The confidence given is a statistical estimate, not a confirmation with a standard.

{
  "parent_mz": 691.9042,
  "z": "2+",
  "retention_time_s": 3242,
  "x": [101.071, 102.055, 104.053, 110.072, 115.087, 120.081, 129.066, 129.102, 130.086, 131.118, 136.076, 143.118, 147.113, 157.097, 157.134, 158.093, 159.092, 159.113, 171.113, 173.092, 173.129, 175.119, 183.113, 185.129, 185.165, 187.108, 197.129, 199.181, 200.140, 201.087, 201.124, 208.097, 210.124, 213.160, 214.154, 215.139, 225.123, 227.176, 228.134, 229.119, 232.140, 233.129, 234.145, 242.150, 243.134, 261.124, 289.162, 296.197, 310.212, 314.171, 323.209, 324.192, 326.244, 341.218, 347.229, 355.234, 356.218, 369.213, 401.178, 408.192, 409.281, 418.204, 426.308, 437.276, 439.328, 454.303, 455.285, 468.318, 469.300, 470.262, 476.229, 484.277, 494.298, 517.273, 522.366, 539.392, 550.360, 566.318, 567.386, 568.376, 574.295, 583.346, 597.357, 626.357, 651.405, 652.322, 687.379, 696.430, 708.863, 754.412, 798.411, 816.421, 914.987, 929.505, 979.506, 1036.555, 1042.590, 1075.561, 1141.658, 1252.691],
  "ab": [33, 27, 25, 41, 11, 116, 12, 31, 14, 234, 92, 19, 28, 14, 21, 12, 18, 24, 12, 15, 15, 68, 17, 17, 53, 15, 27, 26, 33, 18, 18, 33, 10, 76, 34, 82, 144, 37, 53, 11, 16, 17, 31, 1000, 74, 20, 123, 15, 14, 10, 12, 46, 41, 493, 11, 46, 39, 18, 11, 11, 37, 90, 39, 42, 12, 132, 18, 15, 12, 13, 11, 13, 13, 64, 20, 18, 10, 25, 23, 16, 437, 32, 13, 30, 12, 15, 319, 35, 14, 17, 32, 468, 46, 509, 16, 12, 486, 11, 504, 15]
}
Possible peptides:
1. LQVLLELGVEGGR, very high
Modified residues: none
Formula: C61H107N17O19
Precursor mass error: +0.7 ppm
Bond coverage: 11 of 12
Species: Cupriavidus necator
Matched peaks: imm(Q) (101.071), imm(E) (102.055), int. GV-CO (129.102), int. LG-CO (143.118), int. GV (157.097), y1-NH3 (158.093), int. LG (171.113), y1 (175.119), int. VL-CO (185.165), int. LL-CO (199.181), int. QV-CO (200.140), int. VE-CO (201.124), int. VL (213.160), a2 (214.154), int. LE-CO (215.139), b2-NH3 (225.123), int. LL (227.176), int. QV (228.134), int. VE (229.119), y2 (232.140), b2 (242.150), int. LE (243.134), y3 (289.162), b3-H2O (323.209), b3-NH3 (324.192), int. VLL (326.244), b3 (341.218), int. LLE (356.218), y4-NH3 (401.178), y4 (418.204), a4 (426.308), b4-NH3 (437.276), b4 (454.303), int. VLLE (455.285), int. LLEL (469.300), y5 (517.273), a5 (539.392), b5-NH3 (550.360), b5 (567.386), y6 (574.295), y12-H2O++ (626.357), y7 (687.379), b6 (696.430), y8-H2O (798.411), y8 (816.421), y9 (929.505), y10 (1042.590), y11 (1141.658), y12-NH3 (1252.691)

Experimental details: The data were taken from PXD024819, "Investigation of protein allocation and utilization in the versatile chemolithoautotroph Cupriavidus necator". Sample from Cupriavidus necator H16. The sample: strain: H16 (DSM 428); genome: GCA_000009285.2; material: whole cells; setting: chemostat steady state; medium: minimal medium, ammonium limitation (fructose carbon source); dilution rate: 0.25 per hour. The peptides come from proteins digested with trypsin. The instrument in this experiment was Q Exactive HF; ions were fragmented by HCD.